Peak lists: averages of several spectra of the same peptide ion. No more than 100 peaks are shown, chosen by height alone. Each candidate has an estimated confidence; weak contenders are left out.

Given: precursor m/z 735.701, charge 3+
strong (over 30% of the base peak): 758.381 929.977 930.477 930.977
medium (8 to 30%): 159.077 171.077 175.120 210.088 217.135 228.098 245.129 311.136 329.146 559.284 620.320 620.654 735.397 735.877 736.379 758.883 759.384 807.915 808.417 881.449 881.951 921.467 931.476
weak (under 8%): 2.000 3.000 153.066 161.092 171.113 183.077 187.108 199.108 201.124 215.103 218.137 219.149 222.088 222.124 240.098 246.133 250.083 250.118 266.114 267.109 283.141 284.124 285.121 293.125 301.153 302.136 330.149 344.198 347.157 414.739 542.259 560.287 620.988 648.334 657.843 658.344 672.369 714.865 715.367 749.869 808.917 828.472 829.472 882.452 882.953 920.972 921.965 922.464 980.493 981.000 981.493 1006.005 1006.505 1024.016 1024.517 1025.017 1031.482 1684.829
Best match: GTSTPFVSNGLNSDRIPGTER
Conf.: very strong, 99%
Modifications: none; Chemical formula: C92H149N29O34; Cleavages seen: 12 of 20
What each peak is:
y17^2: 929.977
y17^2 isotope: 930.477
y17^2 2nd isotope: 930.977
y14^2: 758.381
y15^2: 807.915
y14^2 isotope: 758.883
y16^2: 881.449
y15^2 isotope: 808.417
y16^2 isotope: 881.951
internal-PF: 245.129
b4-18: 329.146
internal-PF-28: 217.135
b2: 159.077
y1: 175.120
y17^2 3rd isotope: 931.476
y14^2 2nd isotope: 759.384
b3-18: 228.098
y5: 559.284
y17-17^2: 921.467
y19^2 isotope: 1024.517
y15^2 2nd isotope: 808.917
y16^2 2nd isotope: 882.452
y19^2: 1024.016
y13^2: 714.865
y17-17^2 isotope: 921.965
y7: 828.472
internal-VSN-18: 283.141
y18^2: 980.493
y12^2: 657.843
internal-PFV: 344.198
y13^2 isotope: 715.367
internal-VSN: 301.153
y18^2 isotope: 981.000
y19^2 2nd isotope: 1025.017
y7^2: 414.739
y17-18^2: 920.972
y6: 672.369
y17-17^2 2nd isotope: 922.464
y12^2 isotope: 658.344
y18^2 2nd isotope: 981.493
y14-17^2: 749.869
y5-17: 542.259
b4-18 isotope: 330.149
y5 isotope: 560.287
y16^2 3rd isotope: 882.953
y7 isotope: 829.472
internal-PF isotope: 246.133
internal-VS: 187.108
internal-PF-28 isotope: 218.137
internal-GL: 171.113
b4: 347.157
internal-TP: 199.108

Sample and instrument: In terms of species, the sample is from Escherichia coli. Method used for fragmentation: HCD.